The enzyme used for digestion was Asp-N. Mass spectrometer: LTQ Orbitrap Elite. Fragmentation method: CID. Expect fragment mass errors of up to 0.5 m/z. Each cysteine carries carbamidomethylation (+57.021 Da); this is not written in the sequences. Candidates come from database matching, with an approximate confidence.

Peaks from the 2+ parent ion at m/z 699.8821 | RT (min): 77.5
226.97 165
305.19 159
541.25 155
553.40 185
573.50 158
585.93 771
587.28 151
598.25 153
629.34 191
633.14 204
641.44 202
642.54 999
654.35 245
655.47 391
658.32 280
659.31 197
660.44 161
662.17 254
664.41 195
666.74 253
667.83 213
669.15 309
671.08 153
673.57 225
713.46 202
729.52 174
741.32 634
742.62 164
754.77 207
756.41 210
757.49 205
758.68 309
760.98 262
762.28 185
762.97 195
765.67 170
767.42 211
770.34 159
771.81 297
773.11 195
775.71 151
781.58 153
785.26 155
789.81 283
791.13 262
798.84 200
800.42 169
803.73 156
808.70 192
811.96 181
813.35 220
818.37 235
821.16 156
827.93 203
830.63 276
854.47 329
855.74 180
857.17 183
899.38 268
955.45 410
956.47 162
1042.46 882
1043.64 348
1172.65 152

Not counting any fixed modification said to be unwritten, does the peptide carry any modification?
No, there is none to report.

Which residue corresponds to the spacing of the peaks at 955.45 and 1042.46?
The distance between the peaks is 87.01, which fits the residue mass of serine (S), 87.03.

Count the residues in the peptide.
It contains 13 residues.

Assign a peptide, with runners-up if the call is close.
DIKSTLSTNVLHA (almost certain, 99%)

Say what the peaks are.
y2: 226.97
y5: 553.40
y11++: 585.93
y12++: 642.54
y6: 654.35
b12++: 655.47
b6: 658.32
y7: 741.32
a8: 818.37
y8: 854.47
y9: 955.45
y9 isotope: 956.47
y10: 1042.46
y10 isotope: 1043.64
b11: 1172.65

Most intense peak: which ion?
The peak at m/z 642.54 belongs to y12++, i.e. the last 12 residues (IKSTLSTNVLHA), charge 2+.

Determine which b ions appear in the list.
b6, b11 and b12.

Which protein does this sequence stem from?
Uncharacterized trans-sulfuration enzyme C23A1.14c (SPAC23A1.14c, O42851), residues 11 to 23.

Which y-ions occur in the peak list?
y2, y5, y6, y7, y8, y9, y10, y11 and y12.